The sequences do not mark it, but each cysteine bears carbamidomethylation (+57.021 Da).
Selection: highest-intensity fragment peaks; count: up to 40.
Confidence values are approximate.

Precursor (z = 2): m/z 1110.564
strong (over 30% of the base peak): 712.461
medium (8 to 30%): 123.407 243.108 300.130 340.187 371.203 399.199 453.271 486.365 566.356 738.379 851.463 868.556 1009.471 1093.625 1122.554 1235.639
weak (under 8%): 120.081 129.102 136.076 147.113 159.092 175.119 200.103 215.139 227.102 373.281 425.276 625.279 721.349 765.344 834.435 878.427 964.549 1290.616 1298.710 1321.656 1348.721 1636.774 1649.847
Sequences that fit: none found

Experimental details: Conditions of this sample: organism: Metallosphaera javensis; material: whole cells; treatment: none (host monoculture). The protease here was trypsin. Mass spectrometer: Orbitrap Exploris 480. Fragmentation method: HCD.